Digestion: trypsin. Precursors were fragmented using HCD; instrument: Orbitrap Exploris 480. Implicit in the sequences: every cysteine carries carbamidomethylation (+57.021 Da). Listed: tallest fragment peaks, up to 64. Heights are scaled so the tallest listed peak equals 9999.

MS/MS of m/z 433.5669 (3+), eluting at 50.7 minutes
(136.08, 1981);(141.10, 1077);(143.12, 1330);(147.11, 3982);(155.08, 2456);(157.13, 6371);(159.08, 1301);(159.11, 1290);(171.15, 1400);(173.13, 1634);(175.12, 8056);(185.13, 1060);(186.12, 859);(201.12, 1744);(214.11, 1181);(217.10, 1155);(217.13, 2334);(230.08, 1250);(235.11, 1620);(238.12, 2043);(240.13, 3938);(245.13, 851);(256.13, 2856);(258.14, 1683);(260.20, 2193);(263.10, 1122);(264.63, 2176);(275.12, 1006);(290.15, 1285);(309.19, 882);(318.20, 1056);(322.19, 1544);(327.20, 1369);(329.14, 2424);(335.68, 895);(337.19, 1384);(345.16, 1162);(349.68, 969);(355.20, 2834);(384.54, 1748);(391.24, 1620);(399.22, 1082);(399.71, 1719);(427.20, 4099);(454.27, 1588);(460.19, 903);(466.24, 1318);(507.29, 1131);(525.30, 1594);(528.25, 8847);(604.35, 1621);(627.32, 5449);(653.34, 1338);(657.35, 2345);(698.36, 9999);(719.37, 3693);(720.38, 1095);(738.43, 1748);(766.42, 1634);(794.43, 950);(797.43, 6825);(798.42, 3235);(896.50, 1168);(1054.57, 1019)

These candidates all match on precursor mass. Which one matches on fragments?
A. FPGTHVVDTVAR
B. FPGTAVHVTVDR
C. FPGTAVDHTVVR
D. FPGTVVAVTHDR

D (FPGTVVAVTHDR). b and y ions that find a matching peak: 4 for A, 5 for B, 4 for C and 14 for D.

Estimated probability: 99%
Peak labels:
y1	175.12
y2	290.15
y3	427.20
y3++	214.11
y4	528.25
y4++	264.63
y5	627.32
y6	698.36
y6++	349.68
y7	797.43
y7++	399.22
y8	896.50
y10	1054.57
y11+++	384.54
b2	245.13
a2	217.13
int. PGT-H2O	238.12
int. GTV-H2O	240.13
int. PGT	256.13
int. GTV	258.14
int. PGTV	355.20
int. PGTVV	454.27
int. PGTVVA	525.30